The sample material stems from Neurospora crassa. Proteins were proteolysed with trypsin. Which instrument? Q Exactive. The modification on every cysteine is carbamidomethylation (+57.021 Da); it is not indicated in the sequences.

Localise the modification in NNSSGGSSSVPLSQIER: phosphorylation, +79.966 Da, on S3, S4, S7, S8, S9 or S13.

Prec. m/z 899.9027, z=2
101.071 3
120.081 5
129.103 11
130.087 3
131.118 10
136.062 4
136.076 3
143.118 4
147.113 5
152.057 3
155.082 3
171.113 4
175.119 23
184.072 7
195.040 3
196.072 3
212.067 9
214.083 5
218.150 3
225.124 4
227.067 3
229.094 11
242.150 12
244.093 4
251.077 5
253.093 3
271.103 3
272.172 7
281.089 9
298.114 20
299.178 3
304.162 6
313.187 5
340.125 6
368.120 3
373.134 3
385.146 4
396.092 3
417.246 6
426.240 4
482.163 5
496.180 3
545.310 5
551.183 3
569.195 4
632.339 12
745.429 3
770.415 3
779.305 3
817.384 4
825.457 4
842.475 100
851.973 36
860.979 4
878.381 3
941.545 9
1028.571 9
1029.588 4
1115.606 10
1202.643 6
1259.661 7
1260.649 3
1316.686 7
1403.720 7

The modification resides on S3; written in full, NNS(+79.97)SGGSSSVPLSQIER. b3 at 396.092 and y14 at 1403.720 will fit S3 but will not fit S4. The observation of y12 at 1259.661, y13 at 1316.686 and y14 at 1403.720 is consistent with S3 and inconsistent with S7. y10 at 1115.606, y12 at 1259.661 and y14 at 1403.720 can be matched with the modification on S3, but not with it on S8.

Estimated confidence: near certain
Peaks accounted for: 175.119 is y1, 304.162 is y2, 417.246 is y3, 545.310 is y4, 632.339 is y5, 745.429 is y6, 842.475 is y7, 941.545 is y8, 1028.571 is y9, 1115.606 is y10, 1202.643 is y11, 1259.661 is y12, 1316.686 is y13, 1403.720 is y14, 229.094 is b2, 396.092 is b3, 825.457 is y7-NH3, 212.067 is b2-NH3, 298.114 is b3-H3PO4, 385.146 is b4-H3PO4, 242.150 is internal-QI, 101.071 is imm. Q